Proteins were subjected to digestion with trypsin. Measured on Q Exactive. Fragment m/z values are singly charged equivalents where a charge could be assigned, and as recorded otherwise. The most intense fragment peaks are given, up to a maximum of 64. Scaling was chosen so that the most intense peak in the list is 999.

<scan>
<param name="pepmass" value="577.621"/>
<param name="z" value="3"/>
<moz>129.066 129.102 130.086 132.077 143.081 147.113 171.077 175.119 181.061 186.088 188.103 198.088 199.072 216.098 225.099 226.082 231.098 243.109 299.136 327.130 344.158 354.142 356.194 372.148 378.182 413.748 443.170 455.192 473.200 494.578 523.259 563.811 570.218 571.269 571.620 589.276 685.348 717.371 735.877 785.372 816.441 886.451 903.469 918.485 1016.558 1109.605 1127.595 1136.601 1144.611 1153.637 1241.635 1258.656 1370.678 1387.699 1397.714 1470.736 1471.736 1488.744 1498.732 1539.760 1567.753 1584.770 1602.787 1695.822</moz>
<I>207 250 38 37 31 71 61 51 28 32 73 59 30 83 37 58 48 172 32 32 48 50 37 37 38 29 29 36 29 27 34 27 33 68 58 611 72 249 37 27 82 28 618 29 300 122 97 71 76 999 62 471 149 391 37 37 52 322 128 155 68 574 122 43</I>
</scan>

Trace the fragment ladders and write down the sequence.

Charge 3+ and m/z 577.621 put the neutral mass of the precursor at 1729.841 Da.

The y series is read from the C-terminus and starts from water plus a proton (19.018):
y1 147.113: +128.095 = K
y3 378.182: +231.069 = a gap consistent with A + C(+57.02)
y5 589.276: +211.094 = a gap consistent with N + P
y6 717.371: +128.095 = K
y7 816.441: +99.070 = V
y8 903.469: +87.028 = S
y9 1016.558: +113.089 = L/I
y10 1144.611: +128.053 = Q
y11 1258.656: +114.045 = N
y12 1387.699: +129.043 = E
y13 1488.744: +101.045 = T
y14 1602.787: +114.043 = N
Intact peptide (MH+) less the final y ion: 128.06 = a gap consistent with Q, or A + G

The b series is read from the N-terminus and starts from a proton (1.007):
b? 129.066: +128.059 = a gap consistent with Q, or A + G
b? 243.109: +114.043 = N
b? 344.158: +101.049 = T
b? 473.200: +129.042 = E

Partial sequence: [gap 128.059]NTENQLSVK[gap 211.094][gap 231.069]K. Each L may be isoleucine.

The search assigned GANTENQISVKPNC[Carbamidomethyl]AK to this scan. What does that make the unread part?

- GA: calculated 128.059, observed 128.059
- PN: calculated 211.096, observed 211.094
- C[Carbamidomethyl]A: calculated 231.068, observed 231.069
The whole peptide comes to 1729.842 Da, against 1729.841 measured.

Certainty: very high
Identified fragments: b2 (129.066), y1-H2O (129.102), y1-NH3 (130.086), y1 (147.113), int AN (186.088), int NT-CO (188.103), int NT-H2O (198.088), int NT (216.098), b3-H2O (225.099), b3-NH3 (226.082), int TE (231.098), b3 (243.109), b4-NH3 (327.130), b4 (344.158), int NQI (356.194), y3 (378.182), int PNC[Carbamidomethyl]A (443.170), b5-H2O (455.192), b5 (473.200), y10-H2O++ (563.811), b6-NH3 (570.218), parent-H2O+++ (571.620), y5 (589.276), y12-H2O++ (685.348), y6 (717.371), y13-H2O++ (735.877), y7 (816.441), y8-NH3 (886.451), y8 (903.469), y9 (1016.558), y10-NH3 (1127.595), y10 (1144.611), y11-NH3 (1241.635), y11 (1258.656), y12-NH3 (1370.678), y12 (1387.699), y13-H2O (1470.736), y13-NH3 (1471.736), y13 (1488.744), y14 (1602.787)